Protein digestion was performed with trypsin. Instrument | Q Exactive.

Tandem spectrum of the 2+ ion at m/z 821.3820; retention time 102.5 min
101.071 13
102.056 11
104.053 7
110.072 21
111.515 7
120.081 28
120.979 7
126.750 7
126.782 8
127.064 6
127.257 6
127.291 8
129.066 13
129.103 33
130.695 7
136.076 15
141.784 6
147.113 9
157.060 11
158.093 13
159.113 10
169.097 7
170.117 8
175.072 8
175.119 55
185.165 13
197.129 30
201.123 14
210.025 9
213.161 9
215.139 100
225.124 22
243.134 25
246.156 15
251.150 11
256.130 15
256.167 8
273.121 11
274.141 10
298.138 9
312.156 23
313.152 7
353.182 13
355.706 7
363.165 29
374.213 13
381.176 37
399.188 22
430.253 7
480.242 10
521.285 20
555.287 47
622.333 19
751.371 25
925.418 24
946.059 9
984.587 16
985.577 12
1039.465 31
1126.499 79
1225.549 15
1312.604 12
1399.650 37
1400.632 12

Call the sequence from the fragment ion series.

The precursor at m/z 821.3820, charge 2+, has a neutral mass of 1640.749 Da.

The y ladder begins at 19.018 (water plus a proton) and is read from the C-terminus:
y1 175.119: +156.101 = R
y2 246.156: +71.037 = A
y3 374.213: +128.057 = Q
y4 521.285: +147.072 = F
y5 622.333: +101.048 = T
y6 751.371: +129.038 = E
y ion 925.418: +174.047 = a mass that would fit S + S
y ion 1039.465: +114.047 = N
y ion 1126.499: +87.034 = S
y ion 1225.549: +99.050 = V
Intact peptide (MH+) less the final y ion: 416.21 = a gap, not read here

Putting the steps together: [416.21]VSN[174.047]ETFQAR. This is not a full sequence.

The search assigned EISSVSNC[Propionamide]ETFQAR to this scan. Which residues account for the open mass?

The gap of 416.21 is EISS, calculated 416.191.
The gap of 174.047 is C[Propionamide], calculated 174.046.
Peptide mass: 1640.746 Da (calculated).

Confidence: highly likely
Assigned peaks:
* 215.139 = a2
* 1126.499 = y9
* 175.119 = y1
* 1399.650 = y12
* 1039.465 = y8
* 120.081 = immonium F
* 243.134 = b2
* 751.371 = y6
* 925.418 = y7
* 312.156 = b3-H2O
* 399.188 = b4-H2O
* 225.124 = b2-H2O
* 521.285 = y4
* 622.333 = y5
* 1225.549 = y10
* 246.156 = y2
* 256.130 = int(SSV-H2O)
* 201.123 = int(IS)
* 101.071 = immonium Q
* 374.213 = y3
* 158.093 = y1-NH3
* 1312.604 = y11
* 102.056 = a1
* 157.060 = int(SS-H2O)
* 274.141 = int(SSV)
* 175.072 = int(SS)